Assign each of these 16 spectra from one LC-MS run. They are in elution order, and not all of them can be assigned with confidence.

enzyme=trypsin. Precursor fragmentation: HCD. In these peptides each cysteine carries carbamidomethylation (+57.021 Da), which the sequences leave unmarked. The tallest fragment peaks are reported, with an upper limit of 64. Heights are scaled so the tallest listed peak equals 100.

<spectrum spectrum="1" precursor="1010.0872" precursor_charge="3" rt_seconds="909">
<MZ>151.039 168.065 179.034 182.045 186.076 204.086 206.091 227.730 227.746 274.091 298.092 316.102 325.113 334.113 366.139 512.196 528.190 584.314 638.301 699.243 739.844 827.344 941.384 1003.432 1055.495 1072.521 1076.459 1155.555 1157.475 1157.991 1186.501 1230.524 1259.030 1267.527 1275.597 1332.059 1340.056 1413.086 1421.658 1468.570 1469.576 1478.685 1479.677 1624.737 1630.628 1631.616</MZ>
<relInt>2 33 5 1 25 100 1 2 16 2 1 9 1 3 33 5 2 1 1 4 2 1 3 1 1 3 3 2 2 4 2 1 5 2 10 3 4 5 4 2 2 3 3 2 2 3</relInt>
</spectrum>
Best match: TLNCSGGHVK plus an N-glycan near 1956 Da; its composition is open
ID confidence: good, 90%
Labelled peaks:
y6+: 584.314
b8+: 827.344
HexNAc-2H2O: 168.065
HexNAc-H2O: 186.076
HexNAc: 204.086
HexHexNAc: 366.139
HexHexNAcFuc: 512.196
Hex2HexNAc: 528.190
Y1++: 638.301
Y2++: 739.844
Y0+: 1072.521
Y1+: 1275.597
Y1+Fuc+: 1421.658
Y2+: 1478.685
Y2+Fuc+: 1624.737
Y2+ isotope: 1479.677

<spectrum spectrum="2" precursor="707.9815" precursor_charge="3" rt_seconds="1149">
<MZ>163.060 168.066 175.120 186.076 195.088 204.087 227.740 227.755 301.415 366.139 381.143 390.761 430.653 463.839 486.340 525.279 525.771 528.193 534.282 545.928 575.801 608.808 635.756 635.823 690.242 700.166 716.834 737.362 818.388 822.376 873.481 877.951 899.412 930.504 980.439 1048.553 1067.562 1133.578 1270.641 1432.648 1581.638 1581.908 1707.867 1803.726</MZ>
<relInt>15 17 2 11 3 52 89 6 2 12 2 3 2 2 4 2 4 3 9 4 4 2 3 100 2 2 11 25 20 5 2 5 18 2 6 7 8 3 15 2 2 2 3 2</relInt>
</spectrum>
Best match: HGN[Glycan:HexNAc2Hex4]ASDVVLR
ID confidence: good, 90%
Modified residues: an N-glycan of composition HexNAc2Hex4 on N3
Formula: C84H140N18O45
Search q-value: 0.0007
Labelled peaks:
y1+: 175.120
y4+: 486.340
y8+: 873.481
y9+: 930.504
b2+: 195.088
HexNAc-2H2O: 168.066
HexNAc-H2O: 186.076
HexNAc: 204.087
HexHexNAc: 366.139
Hex2HexNAc: 528.193
Y0++: 534.282
Y3+++: 545.928
Y1++: 635.823
Y2++: 737.362
Y3++: 818.388
Y4++: 899.412
Y5++: 980.439
Y0+: 1067.562
Y1+: 1270.641

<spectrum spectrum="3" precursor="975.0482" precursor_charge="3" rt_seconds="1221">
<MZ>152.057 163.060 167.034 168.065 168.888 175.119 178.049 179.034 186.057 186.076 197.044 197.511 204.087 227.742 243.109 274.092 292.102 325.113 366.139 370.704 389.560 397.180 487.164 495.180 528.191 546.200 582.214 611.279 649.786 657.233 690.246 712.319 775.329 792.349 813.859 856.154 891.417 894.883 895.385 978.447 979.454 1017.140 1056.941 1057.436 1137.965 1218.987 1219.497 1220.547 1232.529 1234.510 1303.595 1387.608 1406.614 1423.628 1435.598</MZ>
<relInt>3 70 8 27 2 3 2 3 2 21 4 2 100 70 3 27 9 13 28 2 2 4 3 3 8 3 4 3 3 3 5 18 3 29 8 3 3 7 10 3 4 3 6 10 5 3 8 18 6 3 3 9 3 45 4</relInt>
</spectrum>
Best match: NQSVPLSCCR, glycosylated (about 1703 Da of glycan, composition uncertain)
ID confidence: good, 90%
Labelled peaks:
y1+: 175.119
y3+: 495.180
y4+: 582.214
y6+: 792.349
y7+: 891.417
y8+: 978.447
b2+: 243.109
y6-NH3+: 775.329
HexNAc-2H2O: 168.065
HexNAc-H2O: 186.076
HexNAc: 204.087
HexHexNAc: 366.139
Hex2HexNAc: 528.191
Y1++: 712.319
Y2++: 813.859
Y3++: 894.883
Y5++: 1056.941
Y0+: 1220.547
Y1+: 1423.628
Y3++ isotope: 895.385
y8+ isotope: 979.454
Y5++ isotope: 1057.436

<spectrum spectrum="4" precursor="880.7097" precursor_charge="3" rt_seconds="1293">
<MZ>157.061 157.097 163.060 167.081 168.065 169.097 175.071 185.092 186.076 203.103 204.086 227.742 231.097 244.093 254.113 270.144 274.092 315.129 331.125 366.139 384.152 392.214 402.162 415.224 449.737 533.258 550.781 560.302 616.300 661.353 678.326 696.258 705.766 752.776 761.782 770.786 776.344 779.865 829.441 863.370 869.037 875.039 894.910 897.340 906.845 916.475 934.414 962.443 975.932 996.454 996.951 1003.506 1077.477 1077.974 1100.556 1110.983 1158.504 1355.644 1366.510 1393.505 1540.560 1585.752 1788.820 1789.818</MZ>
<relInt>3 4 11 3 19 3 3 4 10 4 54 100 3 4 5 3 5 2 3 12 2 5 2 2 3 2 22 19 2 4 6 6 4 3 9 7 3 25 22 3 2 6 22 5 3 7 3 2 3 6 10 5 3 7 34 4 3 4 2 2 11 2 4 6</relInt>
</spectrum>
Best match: TEPPLN[Glycan:HexNAc2Hex4]ASAGDQEEK
ID confidence: good, 90%
Modified residues: an N-glycan of composition HexNAc2Hex4 on N6
Formula: C105H170N20O58
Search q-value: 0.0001
Labelled peaks:
y3++: 203.103
y4+: 533.258
y7+: 776.344
y8+: 863.370
y9+: 934.414
y13+: 1355.644
y13++: 678.326
b2+: 231.097
HexNAc-2H2O: 168.065
HexNAc-H2O: 186.076
HexNAc: 204.086
HexHexNAc: 366.139
Y1++: 894.910
Y2++: 996.454
Y3++: 1077.477
Y4++: 1158.504
Y1+: 1788.820
internal AGD: 244.093
internal SAGD: 331.125
Y2++ isotope: 996.951
Y3++ isotope: 1077.974
Y1+ isotope: 1789.818

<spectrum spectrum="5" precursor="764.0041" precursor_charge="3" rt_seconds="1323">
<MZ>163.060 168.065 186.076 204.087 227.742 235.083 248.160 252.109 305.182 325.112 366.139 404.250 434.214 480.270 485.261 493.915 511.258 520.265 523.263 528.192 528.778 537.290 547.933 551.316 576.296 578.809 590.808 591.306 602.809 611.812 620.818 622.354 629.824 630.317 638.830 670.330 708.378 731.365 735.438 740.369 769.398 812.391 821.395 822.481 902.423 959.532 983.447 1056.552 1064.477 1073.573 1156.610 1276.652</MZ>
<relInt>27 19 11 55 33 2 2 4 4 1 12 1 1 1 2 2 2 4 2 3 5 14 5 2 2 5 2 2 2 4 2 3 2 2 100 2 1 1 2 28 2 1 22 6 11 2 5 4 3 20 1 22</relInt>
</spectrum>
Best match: N[Glycan:HexNAc2Hex5]HSLAFVGTK
ID confidence: good, 90%
Modified residues: an N-glycan of composition HexNAc2Hex5 on N1
Formula: C94H152N16O49
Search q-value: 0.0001
Labelled peaks:
y2+: 248.160
y3+: 305.182
y4+: 404.250
y5+: 551.316
y6+: 622.354
y7+: 735.438
y8+: 822.481
y9+: 959.532
y9++: 480.270
b2+: 252.109
b5+: 523.263
b6+: 670.330
b7+: 769.398
b2-NH3+: 235.083
b4-H2O+: 434.214
HexNAc-2H2O: 168.065
HexNAc-H2O: 186.076
HexNAc: 204.087
HexHexNAc: 366.139
Y2+++: 493.915
Hex2HexNAc: 528.192
Y0++: 537.290
Y3+++: 547.933
Y1++: 638.830
Y2++: 740.369
Y3++: 821.395
Y4++: 902.423
Y5++: 983.447
Y0+: 1073.573
Y1+: 1276.652

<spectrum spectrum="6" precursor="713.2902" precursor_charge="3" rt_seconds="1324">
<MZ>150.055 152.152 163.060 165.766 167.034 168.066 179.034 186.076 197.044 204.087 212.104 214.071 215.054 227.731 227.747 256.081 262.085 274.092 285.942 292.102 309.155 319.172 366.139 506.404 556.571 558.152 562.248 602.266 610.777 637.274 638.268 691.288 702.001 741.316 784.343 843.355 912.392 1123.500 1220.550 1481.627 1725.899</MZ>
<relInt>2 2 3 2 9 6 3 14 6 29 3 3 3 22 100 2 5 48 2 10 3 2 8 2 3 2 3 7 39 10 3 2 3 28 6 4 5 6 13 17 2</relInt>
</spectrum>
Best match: TCPPNQFSCASGR with O-linked sugar of composition HexNAc1Hex1NeuAc1 (+656.228 Da) (unlocalised)
ID confidence: good, 90%
Labelled peaks:
y3+: 319.172
y6+: 637.274
y7+: 784.343
y8+: 912.392
y10+: 1123.500
y10++: 562.248
y11+: 1220.550
y11++: 610.777
b2+: 262.085
y11-NH3++: 602.266
HexNAc-2H2O: 168.066
HexNAc-H2O: 186.076
HexNAc: 204.087
NeuAc-H2O: 274.092
NeuAc: 292.102
HexHexNAc: 366.139
Y0++: 741.316
Y0+: 1481.627
internal PN: 212.104
internal PPN: 309.155

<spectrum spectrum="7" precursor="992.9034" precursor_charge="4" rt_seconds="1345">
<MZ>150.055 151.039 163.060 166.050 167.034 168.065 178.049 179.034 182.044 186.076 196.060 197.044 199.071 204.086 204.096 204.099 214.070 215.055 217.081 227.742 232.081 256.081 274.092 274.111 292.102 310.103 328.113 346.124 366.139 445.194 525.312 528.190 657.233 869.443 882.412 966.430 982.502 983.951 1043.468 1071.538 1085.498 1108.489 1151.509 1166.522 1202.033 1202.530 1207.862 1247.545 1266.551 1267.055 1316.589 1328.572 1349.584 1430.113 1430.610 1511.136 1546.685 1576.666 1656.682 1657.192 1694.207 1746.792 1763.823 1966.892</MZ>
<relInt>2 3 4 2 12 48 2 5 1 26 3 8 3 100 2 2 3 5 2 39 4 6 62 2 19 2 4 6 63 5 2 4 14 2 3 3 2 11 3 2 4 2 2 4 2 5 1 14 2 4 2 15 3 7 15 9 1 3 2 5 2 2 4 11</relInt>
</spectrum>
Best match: DAGYTN[Glycan:HexNAc4Hex5NeuAc2]ATTTDQHGLAK
ID confidence: good, 90%
Modified residues: an N-glycan of composition HexNAc4Hex5NeuAc2 on N6
Formula: C157H250N28O90
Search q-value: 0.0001
Labelled peaks:
y5+: 525.312
y8+: 869.443
y10+: 1071.538
b15+: 1546.685
HexNAc-2H2O: 168.065
HexNAc-H2O: 186.076
HexNAc: 204.086
NeuAc-H2O: 274.092
NeuAc: 292.102
HexHexNAc: 366.139
Hex2HexNAc: 528.190
HexHexNAcNeuAc: 657.233
Y0++: 882.412
Y1++: 983.951
Y2++: 1085.498
Y3++: 1166.522
Y4++: 1247.545
Y5++: 1328.572
Y0+: 1763.823
Y1+: 1966.892
internal TD-H2O: 199.071
internal TD: 217.081

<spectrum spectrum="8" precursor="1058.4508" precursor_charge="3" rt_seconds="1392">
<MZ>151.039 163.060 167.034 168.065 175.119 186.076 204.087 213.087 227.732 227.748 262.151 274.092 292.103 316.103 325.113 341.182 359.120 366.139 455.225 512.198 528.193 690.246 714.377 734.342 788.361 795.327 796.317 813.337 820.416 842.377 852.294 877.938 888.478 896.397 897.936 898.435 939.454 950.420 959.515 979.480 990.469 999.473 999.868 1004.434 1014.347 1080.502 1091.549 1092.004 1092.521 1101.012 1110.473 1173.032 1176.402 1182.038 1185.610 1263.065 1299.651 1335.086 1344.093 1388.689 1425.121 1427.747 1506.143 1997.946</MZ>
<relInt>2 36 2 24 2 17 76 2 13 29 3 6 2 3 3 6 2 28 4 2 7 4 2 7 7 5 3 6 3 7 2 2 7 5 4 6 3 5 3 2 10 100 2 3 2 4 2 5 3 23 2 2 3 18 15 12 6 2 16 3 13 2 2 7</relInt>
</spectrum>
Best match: EDNPDKNPEAPLNVSR with an N-glycan of about 1378 Da, composition not settled
ID confidence: good, 90%
Labelled peaks:
y1+: 175.119
y2+: 262.151
b3+: 359.120
b7+: 813.337
b10+: 1110.473
b7-H2O+: 795.327
b7-NH3+: 796.317
HexNAc-2H2O: 168.065
HexNAc-H2O: 186.076
HexNAc: 204.087
HexHexNAc: 366.139
Hex2HexNAc: 528.193
Y2+++: 734.342
Y3+++: 788.361
Y4+++: 842.377
Y5+++: 896.397
Y0++: 897.936
Y1++: 999.473
Y2++: 1101.012
Y3++: 1182.038
Y4++: 1263.065
Y5++: 1344.093
Y1+: 1997.946
internal PD: 213.087
internal PDK: 341.182
internal NPDK: 455.225
Y0++ isotope: 898.435

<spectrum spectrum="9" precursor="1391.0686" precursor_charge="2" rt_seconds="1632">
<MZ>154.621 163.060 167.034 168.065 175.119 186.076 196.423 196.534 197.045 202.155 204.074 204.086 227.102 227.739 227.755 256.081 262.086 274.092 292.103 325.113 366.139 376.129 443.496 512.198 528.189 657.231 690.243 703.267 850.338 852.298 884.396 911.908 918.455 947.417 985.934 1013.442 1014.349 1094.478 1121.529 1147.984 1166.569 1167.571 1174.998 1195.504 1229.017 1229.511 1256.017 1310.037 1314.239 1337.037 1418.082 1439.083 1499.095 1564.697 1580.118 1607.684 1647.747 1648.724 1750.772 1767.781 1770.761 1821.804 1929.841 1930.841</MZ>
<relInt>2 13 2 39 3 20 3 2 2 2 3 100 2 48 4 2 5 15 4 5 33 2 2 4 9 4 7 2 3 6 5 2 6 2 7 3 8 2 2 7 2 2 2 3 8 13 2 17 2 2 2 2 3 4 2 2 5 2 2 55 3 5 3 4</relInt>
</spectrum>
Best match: TCNPETFPLNESR carrying about 1216 Da of N-glycan of unsettled composition
ID confidence: good, 90%
Labelled peaks:
y1+: 175.119
b2+: 262.086
b3+: 376.129
b6+: 703.267
b7+: 850.338
HexNAc-2H2O: 168.065
HexNAc-H2O: 186.076
HexNAc: 204.086
HexHexNAc: 366.139
Hex2HexNAc: 528.189
Y1++: 884.396
Y2++: 985.934
Y4++: 1147.984
Y5++: 1229.017
Y0+: 1564.697
Y1+: 1767.781
internal PE: 227.102
Y5++ isotope: 1229.511

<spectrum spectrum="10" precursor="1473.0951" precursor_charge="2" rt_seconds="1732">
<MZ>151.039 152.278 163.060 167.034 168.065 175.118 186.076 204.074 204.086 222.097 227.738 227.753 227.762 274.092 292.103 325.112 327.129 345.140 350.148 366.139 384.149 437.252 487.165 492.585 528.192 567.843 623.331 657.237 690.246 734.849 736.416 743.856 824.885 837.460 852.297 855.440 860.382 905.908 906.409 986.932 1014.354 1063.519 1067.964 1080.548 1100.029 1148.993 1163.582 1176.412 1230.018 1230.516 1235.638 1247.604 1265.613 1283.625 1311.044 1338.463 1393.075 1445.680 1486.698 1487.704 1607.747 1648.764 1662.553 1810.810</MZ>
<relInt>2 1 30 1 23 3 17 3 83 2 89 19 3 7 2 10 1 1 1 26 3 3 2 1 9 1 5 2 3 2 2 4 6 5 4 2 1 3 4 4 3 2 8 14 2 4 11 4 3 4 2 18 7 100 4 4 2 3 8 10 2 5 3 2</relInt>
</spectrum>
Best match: NETIWYVR plus an N-glycan near 1865 Da; its composition is open
ID confidence: good, 90%
Labelled peaks:
y1+: 175.118
y3+: 437.252
y4+: 623.331
y5+: 736.416
y6+: 837.460
b3+: 345.140
b3-H2O+: 327.129
HexNAc-2H2O: 168.065
HexNAc-H2O: 186.076
HexNAc: 204.086
HexHexNAc: 366.139
Hex2HexNAc: 528.192
Y2++: 743.856
Y3++: 824.885
Y4++: 905.908
Y5++: 986.932
Y0+: 1080.548
Y1+: 1283.625
Y2+: 1486.698
Y3+: 1648.764
Y4+: 1810.810
internal WY: 350.148
Y4++ isotope: 906.409
Y2+ isotope: 1487.704

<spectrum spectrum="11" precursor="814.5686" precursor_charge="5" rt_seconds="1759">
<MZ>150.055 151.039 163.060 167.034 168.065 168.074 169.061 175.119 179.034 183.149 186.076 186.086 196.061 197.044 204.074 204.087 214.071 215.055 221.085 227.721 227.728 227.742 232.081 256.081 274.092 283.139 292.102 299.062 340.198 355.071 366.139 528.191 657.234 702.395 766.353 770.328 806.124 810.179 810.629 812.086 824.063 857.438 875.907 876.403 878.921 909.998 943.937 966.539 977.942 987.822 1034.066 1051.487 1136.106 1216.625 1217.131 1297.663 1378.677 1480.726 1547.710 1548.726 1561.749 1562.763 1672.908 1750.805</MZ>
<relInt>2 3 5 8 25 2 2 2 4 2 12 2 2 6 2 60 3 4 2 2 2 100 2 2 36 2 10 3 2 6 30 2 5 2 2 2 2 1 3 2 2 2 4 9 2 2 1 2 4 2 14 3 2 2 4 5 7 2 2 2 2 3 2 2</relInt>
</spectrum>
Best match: GQPIPNKN[Glycan:HexNAc4Hex5NeuAc2]LTVQVNSVR
ID confidence: good, 90%
Modified residues: an N-glycan of composition HexNAc4Hex5NeuAc2 on N8
Formula: C164H274N32O86
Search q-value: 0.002
Labelled peaks:
y1+: 175.119
y6+: 702.395
b2+: 186.086
b3+: 283.139
b2-H2O+: 168.074
b2-NH3+: 169.061
b16-NH3+: 1672.908
HexNAc-2H2O: 168.065
HexNAc-H2O: 186.076
HexNAc: 204.087
NeuAc-H2O: 274.092
NeuAc: 292.102
HexHexNAc: 366.139
Hex2HexNAc: 528.191
HexHexNAcNeuAc: 657.234
Y1++: 1034.066
Y3++: 1216.625
Y4++: 1297.663
Y5++: 1378.677
internal PNK: 340.198
Y3++ isotope: 1217.131

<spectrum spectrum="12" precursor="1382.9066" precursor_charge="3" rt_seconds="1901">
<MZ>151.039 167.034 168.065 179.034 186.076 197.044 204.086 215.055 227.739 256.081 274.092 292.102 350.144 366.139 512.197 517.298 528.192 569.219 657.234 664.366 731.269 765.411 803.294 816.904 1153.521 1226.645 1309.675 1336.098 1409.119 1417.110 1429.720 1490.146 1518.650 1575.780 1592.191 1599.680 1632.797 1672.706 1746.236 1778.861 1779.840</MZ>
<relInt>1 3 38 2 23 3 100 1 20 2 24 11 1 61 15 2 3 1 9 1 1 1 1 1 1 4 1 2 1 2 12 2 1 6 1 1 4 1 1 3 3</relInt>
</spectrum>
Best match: FIN[Glycan:HexNAc6Hex6Fuc1NeuAc2]STFLEQK selected as M+1
ID confidence: good, 90%
Modified residues: an N-glycan of composition HexNAc6Hex6Fuc1NeuAc2 on N3
Formula: C169H269N21O97
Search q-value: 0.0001
Labelled peaks:
y4+: 517.298
y5+: 664.366
y6+: 765.411
HexNAc-2H2O: 168.065
HexNAc-H2O: 186.076
HexNAc: 204.086
NeuAc-H2O: 274.092
NeuAc: 292.102
HexHexNAc: 366.139
HexHexNAcFuc: 512.197
Hex2HexNAc: 528.192
HexHexNAcNeuAc: 657.234
Y2++: 816.904
Y0+: 1226.645
Y1+: 1429.720
Y1+Fuc+: 1575.780
Y2+: 1632.797
Y2+Fuc+: 1778.861

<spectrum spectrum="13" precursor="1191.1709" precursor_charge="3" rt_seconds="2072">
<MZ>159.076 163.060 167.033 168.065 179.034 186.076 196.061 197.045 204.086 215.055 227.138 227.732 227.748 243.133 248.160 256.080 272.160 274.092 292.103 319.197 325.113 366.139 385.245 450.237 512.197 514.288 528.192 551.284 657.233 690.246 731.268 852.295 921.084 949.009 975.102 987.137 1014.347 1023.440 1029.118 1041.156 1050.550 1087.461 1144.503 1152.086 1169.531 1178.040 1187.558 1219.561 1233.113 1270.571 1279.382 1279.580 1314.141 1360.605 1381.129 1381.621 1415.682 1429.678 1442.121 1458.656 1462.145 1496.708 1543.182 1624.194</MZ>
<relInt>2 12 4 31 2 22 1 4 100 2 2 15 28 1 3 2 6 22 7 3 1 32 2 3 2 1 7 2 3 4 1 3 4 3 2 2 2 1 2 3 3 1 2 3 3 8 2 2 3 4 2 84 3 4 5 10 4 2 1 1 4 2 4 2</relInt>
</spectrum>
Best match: SALLEFACAHSLENCTTMATK with an N-glycan of about 1216 Da, composition not settled
ID confidence: good, 90%
Labelled peaks:
y2+: 248.160
y3+: 319.197
y4+: 450.237
y5+: 551.284
b2+: 159.076
b3+: 272.160
b4+: 385.245
b5+: 514.288
b11+: 1187.558
b13+: 1429.678
b11-H2O+: 1169.531
HexNAc-2H2O: 168.065
HexNAc-H2O: 186.076
HexNAc: 204.086
HexHexNAc: 366.139
Hex2HexNAc: 528.192
Y2+++: 921.084
Y3+++: 975.102
Y4+++: 1029.118
Y0++: 1178.040
Y1++: 1279.580
Y2++: 1381.129
Y3++: 1462.145
Y4++: 1543.182
Y5++: 1624.194
internal LE: 243.133
Y2++ isotope: 1381.621

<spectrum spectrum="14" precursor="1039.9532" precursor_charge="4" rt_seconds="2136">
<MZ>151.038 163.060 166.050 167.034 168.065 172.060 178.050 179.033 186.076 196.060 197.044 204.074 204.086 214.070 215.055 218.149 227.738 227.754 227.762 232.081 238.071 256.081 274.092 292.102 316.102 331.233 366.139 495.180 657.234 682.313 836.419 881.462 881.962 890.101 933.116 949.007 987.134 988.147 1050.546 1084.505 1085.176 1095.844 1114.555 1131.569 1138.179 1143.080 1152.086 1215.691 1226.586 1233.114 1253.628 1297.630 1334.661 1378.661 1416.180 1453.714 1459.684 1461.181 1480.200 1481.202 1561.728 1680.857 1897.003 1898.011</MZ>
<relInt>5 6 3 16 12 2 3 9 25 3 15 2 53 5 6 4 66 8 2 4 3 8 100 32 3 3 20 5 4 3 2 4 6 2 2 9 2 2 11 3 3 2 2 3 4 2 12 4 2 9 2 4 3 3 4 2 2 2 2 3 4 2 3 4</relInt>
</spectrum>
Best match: no confident match

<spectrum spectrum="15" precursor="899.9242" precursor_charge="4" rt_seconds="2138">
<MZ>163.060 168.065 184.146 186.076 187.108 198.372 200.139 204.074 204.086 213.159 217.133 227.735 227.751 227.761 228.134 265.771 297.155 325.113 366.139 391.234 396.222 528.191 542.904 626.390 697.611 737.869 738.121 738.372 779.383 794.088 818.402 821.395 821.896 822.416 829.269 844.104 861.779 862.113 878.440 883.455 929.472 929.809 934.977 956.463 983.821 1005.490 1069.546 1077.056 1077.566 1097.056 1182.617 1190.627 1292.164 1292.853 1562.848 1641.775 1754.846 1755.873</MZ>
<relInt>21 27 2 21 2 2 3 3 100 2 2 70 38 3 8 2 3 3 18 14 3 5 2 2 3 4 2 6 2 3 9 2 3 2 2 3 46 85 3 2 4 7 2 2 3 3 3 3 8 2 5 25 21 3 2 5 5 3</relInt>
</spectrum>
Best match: N[Glycan:HexNAc2Hex5]LSVVILGASDKDLHPNTDPFK
ID confidence: good, 90%
Modified residues: an N-glycan of composition HexNAc2Hex5 on N1
Formula: C152H246N30O69
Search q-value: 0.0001
Labelled peaks:
y3+: 391.234
y7+: 818.402
y15+: 1641.775
y15++: 821.395
y16+: 1754.846
y20++: 1077.056
b2+: 228.134
b6+: 626.390
b15+: 1562.848
b3-H2O+: 297.155
b4-H2O+: 396.222
a2+: 200.139
HexNAc-2H2O: 168.065
HexNAc-H2O: 186.076
HexNAc: 204.086
HexHexNAc: 366.139
Hex2HexNAc: 528.191
Y3++++: 737.869
Y0+++: 794.088
Y1+++: 861.779
Y0++: 1190.627
Y1++: 1292.164
internal SV: 187.108
internal VI: 213.159
Y3++++ isotope: 738.121
Y3++++ 2nd isotope: 738.372
y15++ isotope: 821.896
Y1+++ isotope: 862.113
y20++ isotope: 1077.566

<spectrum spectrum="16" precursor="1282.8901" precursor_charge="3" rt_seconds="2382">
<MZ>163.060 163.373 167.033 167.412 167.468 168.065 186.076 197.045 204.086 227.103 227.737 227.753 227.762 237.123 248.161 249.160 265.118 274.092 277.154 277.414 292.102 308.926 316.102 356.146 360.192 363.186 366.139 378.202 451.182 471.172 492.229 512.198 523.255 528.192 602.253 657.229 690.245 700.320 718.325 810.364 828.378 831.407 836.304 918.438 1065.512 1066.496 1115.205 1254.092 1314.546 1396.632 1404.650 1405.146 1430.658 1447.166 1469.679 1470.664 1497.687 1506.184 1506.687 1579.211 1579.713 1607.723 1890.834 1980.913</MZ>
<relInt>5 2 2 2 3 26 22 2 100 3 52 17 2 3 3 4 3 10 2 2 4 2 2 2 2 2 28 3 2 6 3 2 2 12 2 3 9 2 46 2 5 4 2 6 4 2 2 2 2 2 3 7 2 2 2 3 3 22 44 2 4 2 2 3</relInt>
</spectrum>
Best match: IYTYADTPNDFQLSNFSLPEEDTK, glycosylated (about 1038 Da of glycan, composition uncertain)
ID confidence: good, 90%
Labelled peaks:
y2+: 248.161
y3+: 363.186
y4+: 492.229
y6+: 718.325
y7+: 831.407
y8+: 918.438
y9+: 1065.512
y17+: 1980.913
b2+: 277.154
b3+: 378.202
b7+: 828.378
y6-H2O+: 700.320
b3-H2O+: 360.192
b4-H2O+: 523.255
b7-H2O+: 810.364
a2+: 249.160
HexNAc-2H2O: 168.065
HexNAc-H2O: 186.076
HexNAc: 204.086
HexHexNAc: 366.139
HexHexNAcFuc: 512.198
Hex2HexNAc: 528.192
Y0++: 1404.650
Y1++: 1506.184
Y1+Fuc++: 1579.211
Y2++: 1607.723
internal PE: 227.103
internal YT-CO: 237.123
internal YT: 265.118
internal PEE: 356.146
internal TYAD: 451.182
internal PEED: 471.172
internal PNDFQ: 602.253
Y0++ isotope: 1405.146
Y1++ isotope: 1506.687
Y1+Fuc++ isotope: 1579.713